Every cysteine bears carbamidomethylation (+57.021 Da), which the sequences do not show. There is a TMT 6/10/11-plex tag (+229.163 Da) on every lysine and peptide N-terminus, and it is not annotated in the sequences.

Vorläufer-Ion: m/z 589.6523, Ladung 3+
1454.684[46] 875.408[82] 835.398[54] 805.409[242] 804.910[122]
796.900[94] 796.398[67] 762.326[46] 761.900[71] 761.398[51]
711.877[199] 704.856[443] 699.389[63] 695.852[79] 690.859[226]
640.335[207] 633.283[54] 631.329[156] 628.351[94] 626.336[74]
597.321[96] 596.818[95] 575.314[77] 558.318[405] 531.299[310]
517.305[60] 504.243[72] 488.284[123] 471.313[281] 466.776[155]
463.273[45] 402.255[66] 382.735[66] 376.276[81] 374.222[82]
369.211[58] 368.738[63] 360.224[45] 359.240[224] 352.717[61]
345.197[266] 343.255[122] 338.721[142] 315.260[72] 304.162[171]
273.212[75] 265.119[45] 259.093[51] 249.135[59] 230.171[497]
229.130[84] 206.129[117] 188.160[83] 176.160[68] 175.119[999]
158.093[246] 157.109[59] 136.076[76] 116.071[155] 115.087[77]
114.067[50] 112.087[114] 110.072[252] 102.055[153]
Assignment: DTKEEMSELAR - near certain
Precursor mass error: +3.7 ppm | Share of listed intensity explained: 54% | Bonds covered: 9 of 10 | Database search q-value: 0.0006 | Protein match: Unconventional myosin-XVIIIa (Myo18a, Q9JMH9) | Location: 1878-1888 | Organism: Mus musculus
Peaks accounted for:
immonium E: 102.055
immonium R-NH3: 112.087
y(1)-H2O: 157.109
y(1)-NH3: 158.093
y(1): 175.119
y(2)-NH3: 229.130
tag ion: 230.171
internal EE: 259.093
b(1): 345.197
y(3): 359.240
b(3)++: 402.255
b(4)++: 466.776
y(4): 488.284
b(5)++: 531.299
y(5): 575.314
b(6)++: 596.818
b(6)++ isotope: 597.321
b(7)-H2O++: 631.329
b(7)++: 640.335
b(8)-H2O++: 695.852
b(8)++: 704.856
y(10)++: 711.877
b(9)++: 761.398
b(9)++ isotope: 761.900
y(7): 835.398

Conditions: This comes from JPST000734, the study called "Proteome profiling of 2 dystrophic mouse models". The biological source of the sample is Mus musculus. Sample details: strain: C57BL/6 background; material: tibialis anterior muscle; health: mixed: healthy and Duchenne muscular dystrophy models; time: 80 weeks of age; multiplexed genotypes: wild type, mdx, mdx52 (3 mice each); fraction: IEF fraction 40. Proteins were cut into peptides with trypsin. Instrument: Q Exactive, HCD.